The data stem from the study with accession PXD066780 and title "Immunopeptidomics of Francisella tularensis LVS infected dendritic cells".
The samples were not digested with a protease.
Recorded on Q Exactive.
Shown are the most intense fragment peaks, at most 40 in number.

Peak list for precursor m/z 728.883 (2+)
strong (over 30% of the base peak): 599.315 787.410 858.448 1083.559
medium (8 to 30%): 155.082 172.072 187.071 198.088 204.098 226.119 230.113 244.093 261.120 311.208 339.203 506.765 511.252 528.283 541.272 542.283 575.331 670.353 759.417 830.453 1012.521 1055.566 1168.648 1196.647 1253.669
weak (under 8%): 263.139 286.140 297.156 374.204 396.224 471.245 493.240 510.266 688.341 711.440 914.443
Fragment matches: y2 +NA = 204.098, y3 +G = 261.120, y4 +L = 374.204, y7 +PGA = 599.315, y8 +A = 670.353, b5 = 541.272, b6 +F = 688.341, b7 +V = 787.410, b8 +A = 858.448, b10 +PG = 1012.521, b10 2+ = 506.765, b11 +A = 1083.559, b11 2+ = 542.283, b12 +L = 1196.647, b13 +G = 1253.669, y2-NH3 = 187.071, y3-NH3 = 244.093, y11-NH3 = 1055.566, y11-NH3 2+ = 528.283, a7 = 759.417, a8 = 830.453, a12 = 1168.648, internal-PG = 155.082, internal-GN = 172.072, internal-APG = 226.119, internal-APGA = 297.156, internal-PGAL = 339.203, internal-PGALG = 396.224, internal-PGALGN = 510.266
Shortlist: {"APDTRFVAPGALGNA": 0.99}
Mods: none
Molecular formula: C64H101N19O20
Share of listed intensity explained: 86%
From protein: E3 ubiquitin-protein ligase RNF149 (Rnf149, Q3U2C5)
Protein positions: 89-103
Organism: Mus musculus
Observed mass: 1455.751 Da